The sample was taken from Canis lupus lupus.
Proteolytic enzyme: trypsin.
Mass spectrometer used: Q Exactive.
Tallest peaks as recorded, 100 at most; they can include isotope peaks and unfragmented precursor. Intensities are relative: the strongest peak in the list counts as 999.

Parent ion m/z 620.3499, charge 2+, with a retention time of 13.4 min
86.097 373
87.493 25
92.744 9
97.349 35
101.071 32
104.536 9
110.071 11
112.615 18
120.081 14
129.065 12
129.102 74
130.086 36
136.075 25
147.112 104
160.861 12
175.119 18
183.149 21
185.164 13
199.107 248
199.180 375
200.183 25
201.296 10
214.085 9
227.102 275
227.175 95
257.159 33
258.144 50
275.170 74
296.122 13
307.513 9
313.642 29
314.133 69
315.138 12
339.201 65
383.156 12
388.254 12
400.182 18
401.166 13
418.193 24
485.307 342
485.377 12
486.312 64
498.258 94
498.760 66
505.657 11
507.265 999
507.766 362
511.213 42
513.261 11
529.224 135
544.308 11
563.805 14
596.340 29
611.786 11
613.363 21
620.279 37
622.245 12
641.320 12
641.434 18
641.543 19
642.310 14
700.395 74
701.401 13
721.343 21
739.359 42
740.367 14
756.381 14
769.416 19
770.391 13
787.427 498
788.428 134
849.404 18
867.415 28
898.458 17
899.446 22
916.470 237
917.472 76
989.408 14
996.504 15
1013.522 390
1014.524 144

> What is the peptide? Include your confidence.
LLPESSQPLQK
Confidence in the match: 99%

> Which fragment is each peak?
86.097 = immonium L/I, 101.071 = immonium Q, 129.102 = y1-18, 130.086 = y1-17, 147.112 = y1, 199.107 = internal PE-28, 199.180 = a2, 200.183 = a2 iso1, 227.102 = internal PE, 227.175 = b2, 257.159 = y2-18, 258.144 = y2-17, 275.170 = y2, 296.122 = internal PES-18, 314.133 = internal PES, 315.138 = internal PES iso1, 339.201 = internal QPL, 388.254 = y3, 400.182 = internal SSQP, 401.166 = internal PESS, 485.307 = y4, 486.312 = y4 iso1, 498.258 = y9-18^2, 498.760 = y9-18^2 iso1, 507.265 = y9^2, 507.766 = y9^2 iso1, 529.224 = internal PESSQ, 563.805 = y10^2, 596.340 = y5-17, 613.363 = y5, 700.395 = y6, 701.401 = y6 iso1, 769.416 = y7-18, 787.427 = y7, 788.428 = y7 iso1, 898.458 = y8-18, 899.446 = y8-17, 916.470 = y8, 917.472 = y8 iso1, 996.504 = y9-17, 1013.522 = y9, 1014.524 = y9 iso1

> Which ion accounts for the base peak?
The annotation at m/z 507.265 is y9^2, which stands for the last 9 residues (PESSQPLQK), charge 2+.

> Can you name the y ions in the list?
y1, y2, y3, y4, y5, y6, y7, y8, y9 and y10.

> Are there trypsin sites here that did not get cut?
Missed cleavages: none.